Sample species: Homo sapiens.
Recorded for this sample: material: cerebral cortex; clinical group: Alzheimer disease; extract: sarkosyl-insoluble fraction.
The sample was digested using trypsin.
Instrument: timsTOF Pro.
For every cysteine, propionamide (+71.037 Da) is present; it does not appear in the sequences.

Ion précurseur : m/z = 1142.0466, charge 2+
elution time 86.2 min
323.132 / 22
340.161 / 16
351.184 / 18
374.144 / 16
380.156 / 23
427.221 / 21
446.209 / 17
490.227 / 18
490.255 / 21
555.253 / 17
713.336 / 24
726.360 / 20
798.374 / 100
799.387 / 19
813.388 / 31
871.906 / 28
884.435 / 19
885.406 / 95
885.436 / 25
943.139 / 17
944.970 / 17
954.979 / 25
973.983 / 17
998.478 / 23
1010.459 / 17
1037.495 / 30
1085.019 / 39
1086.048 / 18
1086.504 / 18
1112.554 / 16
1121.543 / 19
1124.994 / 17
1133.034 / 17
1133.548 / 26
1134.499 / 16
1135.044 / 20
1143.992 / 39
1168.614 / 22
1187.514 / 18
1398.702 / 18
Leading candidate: NPQGPFATCQAVLSPSEYFR (confidence 90%)
Mods: only the fixed ones; Molecular formula: C102H151N27O31S; Monoisotopic mass: 2282.0790 Da; Mass error: -0.2 ppm; Explained intensity: 43%; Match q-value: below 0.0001; Protein: IgGFc-binding protein (FCGBP, Q9Y6R7); Protein positions: 5055-5074; Protein's organism: Homo sapiens; Observed mass: 2282.079 Da
Interpreted peaks:
323.132 / 22 b(3)-NH3+
340.161 / 16 b(3)+
351.184 / 18 unassigned
374.144 / 16 unassigned
380.156 / 23 b(4)-NH3+
427.221 / 21 unassigned
446.209 / 17 unassigned
490.227 / 18 unassigned
490.255 / 21 unassigned
555.253 / 17 unassigned
713.336 / 24 unassigned
726.360 / 20 unassigned
798.374 / 100 y(6)+
799.387 / 19 unassigned
813.388 / 31 b(8)+
871.906 / 28 unassigned
884.435 / 19 unassigned
885.406 / 95 y(7)+
885.436 / 25 unassigned
943.139 / 17 unassigned
944.970 / 17 unassigned
954.979 / 25 unassigned
973.983 / 17 unassigned
998.478 / 23 y(8)+
1010.459 / 17 unassigned
1037.495 / 30 unassigned
1085.019 / 39 y(19)++
1086.048 / 18 unassigned
1086.504 / 18 unassigned
1112.554 / 16 unassigned
1121.543 / 19 unassigned
1124.994 / 17 unassigned
1133.034 / 17 precursor-H2O++
1133.548 / 26 precursor-NH3++
1134.499 / 16 unassigned
1135.044 / 20 unassigned
1143.992 / 39 unassigned
1168.614 / 22 y(10)+
1187.514 / 18 unassigned
1398.702 / 18 b(13)+